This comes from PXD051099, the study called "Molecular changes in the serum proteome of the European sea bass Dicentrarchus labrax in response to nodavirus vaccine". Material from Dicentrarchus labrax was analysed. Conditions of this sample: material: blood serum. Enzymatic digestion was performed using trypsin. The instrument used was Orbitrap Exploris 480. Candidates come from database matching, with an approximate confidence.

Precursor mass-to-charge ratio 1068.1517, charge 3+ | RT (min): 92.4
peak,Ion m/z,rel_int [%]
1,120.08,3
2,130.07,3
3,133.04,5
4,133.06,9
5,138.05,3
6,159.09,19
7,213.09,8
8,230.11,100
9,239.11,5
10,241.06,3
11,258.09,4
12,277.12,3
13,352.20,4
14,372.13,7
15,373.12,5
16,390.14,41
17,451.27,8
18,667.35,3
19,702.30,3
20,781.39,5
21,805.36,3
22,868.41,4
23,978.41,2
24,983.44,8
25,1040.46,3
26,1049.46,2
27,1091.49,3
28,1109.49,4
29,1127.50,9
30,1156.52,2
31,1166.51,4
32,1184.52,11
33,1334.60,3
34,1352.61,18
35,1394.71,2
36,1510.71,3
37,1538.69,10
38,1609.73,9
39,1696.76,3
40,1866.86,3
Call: HTIVSENSDGSGPAWASGLNSNEFELIC(+57.02)PN
Estimated confidence: 99%
Modified residues: carbamidomethylation on C28
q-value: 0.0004
Residues the ladder does not order: H1-T2, S5-N7, P13-A14, G18-L19, N20-N22, E23-I27
Fragment annotation: 133.06 y1; 230.11 y2; 390.14 y3; 239.11 b2; 352.20 b3; 451.27 b4; 781.39 b7; 868.41 b8; 983.44 b9; 1040.46 b10; 1127.50 b11; 1184.52 b12; 1352.61 b14; 1538.69 b15; 1609.73 b16; 805.36 b16^2+; 1696.76 b17; 1866.86 b19; 1091.49 b22^2+; 213.09 y2-NH3; 372.13 y3-H2O; 373.12 y3-NH3; 1109.49 b11-H2O; 1166.51 b12-H2O; 1334.60 b14-H2O; 1156.52 a12; 258.09 internal C(+57.02)P; 277.12 internal EF; 120.08 imm F; 133.04 imm C(cam); 159.09 imm W